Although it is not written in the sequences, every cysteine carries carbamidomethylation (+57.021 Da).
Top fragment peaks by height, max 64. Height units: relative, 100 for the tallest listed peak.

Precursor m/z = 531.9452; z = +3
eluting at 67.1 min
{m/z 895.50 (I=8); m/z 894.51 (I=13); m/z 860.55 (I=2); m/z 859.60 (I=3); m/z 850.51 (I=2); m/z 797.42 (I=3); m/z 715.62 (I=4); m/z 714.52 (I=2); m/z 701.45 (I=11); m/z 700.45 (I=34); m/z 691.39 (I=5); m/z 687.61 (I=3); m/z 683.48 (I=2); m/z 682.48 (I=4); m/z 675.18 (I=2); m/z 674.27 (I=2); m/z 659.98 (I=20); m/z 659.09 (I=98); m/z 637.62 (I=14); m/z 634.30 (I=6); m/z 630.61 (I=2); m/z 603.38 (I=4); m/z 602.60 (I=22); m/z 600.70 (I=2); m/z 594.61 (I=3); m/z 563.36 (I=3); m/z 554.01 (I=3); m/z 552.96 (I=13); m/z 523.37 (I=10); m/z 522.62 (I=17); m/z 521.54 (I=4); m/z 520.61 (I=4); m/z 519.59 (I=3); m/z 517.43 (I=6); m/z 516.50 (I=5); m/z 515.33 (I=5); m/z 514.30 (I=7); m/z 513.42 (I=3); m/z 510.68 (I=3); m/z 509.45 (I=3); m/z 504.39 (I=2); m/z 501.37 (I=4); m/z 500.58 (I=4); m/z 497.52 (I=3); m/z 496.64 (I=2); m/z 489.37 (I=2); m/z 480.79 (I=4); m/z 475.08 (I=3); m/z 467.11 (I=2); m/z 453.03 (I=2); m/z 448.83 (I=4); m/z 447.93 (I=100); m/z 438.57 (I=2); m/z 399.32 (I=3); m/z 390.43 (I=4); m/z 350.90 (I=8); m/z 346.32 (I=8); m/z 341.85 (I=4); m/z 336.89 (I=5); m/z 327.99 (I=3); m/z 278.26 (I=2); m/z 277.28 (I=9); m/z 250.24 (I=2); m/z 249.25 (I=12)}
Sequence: AKQWSVPYVETSAK - 98%
Precursor mass error: -3.8 ppm
Share of listed intensity explained: 31%
Cleavages seen: 2 of 13
Order not shown by the fragments: A1-W4, S5-V6, P7-K14
Fragment matches:
{m/z 895.50 (I=8) y8 M+1; m/z 894.51 (I=13) y8; m/z 860.55 (I=2) unassigned; m/z 859.60 (I=3) unassigned; m/z 850.51 (I=2) unassigned; m/z 797.42 (I=3) unassigned; m/z 715.62 (I=4) unassigned; m/z 714.52 (I=2) unassigned; m/z 701.45 (I=11) b6 M+1; m/z 700.45 (I=34) b6; m/z 691.39 (I=5) unassigned; m/z 687.61 (I=3) unassigned; m/z 683.48 (I=2) unassigned; m/z 682.48 (I=4) unassigned; m/z 675.18 (I=2) unassigned; m/z 674.27 (I=2) unassigned; m/z 659.98 (I=20) unassigned; m/z 659.09 (I=98) unassigned; m/z 637.62 (I=14) unassigned; m/z 634.30 (I=6) unassigned; m/z 630.61 (I=2) unassigned; m/z 603.38 (I=4) unassigned; m/z 602.60 (I=22) unassigned; m/z 600.70 (I=2) unassigned; m/z 594.61 (I=3) unassigned; m/z 563.36 (I=3) unassigned; m/z 554.01 (I=3) unassigned; m/z 552.96 (I=13) unassigned; m/z 523.37 (I=10) unassigned; m/z 522.62 (I=17) unassigned; m/z 521.54 (I=4) unassigned; m/z 520.61 (I=4) unassigned; m/z 519.59 (I=3) unassigned; m/z 517.43 (I=6) unassigned; m/z 516.50 (I=5) unassigned; m/z 515.33 (I=5) unassigned; m/z 514.30 (I=7) b4; m/z 513.42 (I=3) unassigned; m/z 510.68 (I=3) unassigned; m/z 509.45 (I=3) unassigned; m/z 504.39 (I=2) unassigned; m/z 501.37 (I=4) unassigned; m/z 500.58 (I=4) unassigned; m/z 497.52 (I=3) unassigned; m/z 496.64 (I=2) unassigned; m/z 489.37 (I=2) unassigned; m/z 480.79 (I=4) unassigned; m/z 475.08 (I=3) unassigned; m/z 467.11 (I=2) unassigned; m/z 453.03 (I=2) unassigned; m/z 448.83 (I=4) unassigned; m/z 447.93 (I=100) y8 2+; m/z 438.57 (I=2) unassigned; m/z 399.32 (I=3) unassigned; m/z 390.43 (I=4) unassigned; m/z 350.90 (I=8) unassigned; m/z 346.32 (I=8) unassigned; m/z 341.85 (I=4) unassigned; m/z 336.89 (I=5) unassigned; m/z 327.99 (I=3) unassigned; m/z 278.26 (I=2) unassigned; m/z 277.28 (I=9) unassigned; m/z 250.24 (I=2) unassigned; m/z 249.25 (I=12) unassigned}

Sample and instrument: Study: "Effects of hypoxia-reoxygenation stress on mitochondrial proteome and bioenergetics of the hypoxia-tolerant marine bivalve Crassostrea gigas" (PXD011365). The sample was sourced from Magallana gigas. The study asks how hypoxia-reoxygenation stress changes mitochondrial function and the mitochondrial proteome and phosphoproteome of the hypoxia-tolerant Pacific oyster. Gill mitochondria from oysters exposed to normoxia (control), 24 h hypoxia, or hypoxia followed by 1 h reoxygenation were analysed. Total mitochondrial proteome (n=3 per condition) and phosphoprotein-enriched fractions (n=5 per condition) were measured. Protease used: trypsin. Fragmentation used: CID. Fragments were measured at unit resolution, so match them within 0.5 m/z.